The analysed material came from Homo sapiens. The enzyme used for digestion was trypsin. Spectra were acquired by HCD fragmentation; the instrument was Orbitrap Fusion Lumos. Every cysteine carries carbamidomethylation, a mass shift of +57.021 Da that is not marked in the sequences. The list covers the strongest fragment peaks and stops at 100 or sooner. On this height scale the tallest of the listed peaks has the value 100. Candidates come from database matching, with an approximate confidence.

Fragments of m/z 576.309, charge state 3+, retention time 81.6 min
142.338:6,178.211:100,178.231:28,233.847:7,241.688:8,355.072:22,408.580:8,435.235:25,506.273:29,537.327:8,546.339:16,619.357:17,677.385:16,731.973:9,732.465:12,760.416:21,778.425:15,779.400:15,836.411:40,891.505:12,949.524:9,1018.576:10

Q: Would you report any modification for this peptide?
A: No, none to report.

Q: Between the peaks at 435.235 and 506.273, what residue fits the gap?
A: The gap amounts to 71.038; the matching residue is alanine (A) at residue mass 71.037.

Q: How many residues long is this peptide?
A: Its length is 14 residues.

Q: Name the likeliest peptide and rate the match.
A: RLYIMTLGCLAPYR, 99%

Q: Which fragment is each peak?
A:
- y3+, 435.24
- y4+, 506.27
- b4+, 546.34
- y5+, 619.36
- b5+, 677.39
- b6-H2O+, 760.42
- b6+, 778.43
- y7+, 836.41
- b7+, 891.51

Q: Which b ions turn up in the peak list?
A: b4, b5, b6 and b7.

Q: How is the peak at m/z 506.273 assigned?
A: m/z: 506.273 | Ion: y4+ | Description: the last 4 residues (APYR), charge 1+

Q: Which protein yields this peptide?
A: N-alpha-acetyltransferase 50 (NAA50, Q9GZZ1), residues 71 to 84.